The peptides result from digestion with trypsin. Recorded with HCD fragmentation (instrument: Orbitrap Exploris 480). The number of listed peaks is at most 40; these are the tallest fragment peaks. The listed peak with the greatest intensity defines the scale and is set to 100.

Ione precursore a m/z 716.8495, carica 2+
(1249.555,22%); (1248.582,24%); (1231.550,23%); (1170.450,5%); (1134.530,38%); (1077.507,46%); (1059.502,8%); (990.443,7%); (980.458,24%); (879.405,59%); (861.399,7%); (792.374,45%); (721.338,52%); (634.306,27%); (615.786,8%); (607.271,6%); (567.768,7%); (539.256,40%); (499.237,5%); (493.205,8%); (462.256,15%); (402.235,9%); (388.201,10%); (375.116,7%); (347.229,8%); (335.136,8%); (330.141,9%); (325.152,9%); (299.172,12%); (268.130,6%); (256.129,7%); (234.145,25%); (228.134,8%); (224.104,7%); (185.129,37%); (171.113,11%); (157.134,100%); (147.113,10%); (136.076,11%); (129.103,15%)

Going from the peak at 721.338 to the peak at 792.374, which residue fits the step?
With a residue mass of 71.037, alanine (A) matches the gap of 71.036.

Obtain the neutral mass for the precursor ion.
Applying (m/z − 1.00728) × 2 yields 1431.684 Da.

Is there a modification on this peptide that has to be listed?
No, nothing to report.

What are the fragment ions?
147.11 = y1+ +K | 234.15 = y2+ +S | 347.23 = y3+ +I | 462.26 = y4+ +D | 634.31 = y6+ +GD | 721.34 = y7+ +S | 792.37 = y8+ +A | 879.41 = y9+ +S | 980.46 = y10+ +T | 1077.51 = y11+ +P | 539.26 = y11++ | 1134.53 = y12+ +G | 567.77 = y12++ | 1248.58 = y13+ +N | 185.13 = b2+ +AI | 299.17 = b3+ +N | 129.10 = y1-H2O+ | 861.40 = y9-H2O+ | 1059.50 = y11-H2O+ | 1231.55 = y13-NH3+ | 615.79 = y13-H2O++ | 157.13 = a2+ | 228.13 = int. IN | 256.13 = int. GPT | 375.12 = int. SGDD

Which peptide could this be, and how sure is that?
AINGPTSASGDDISK [secure, 99%]

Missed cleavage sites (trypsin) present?
No missed cleavages.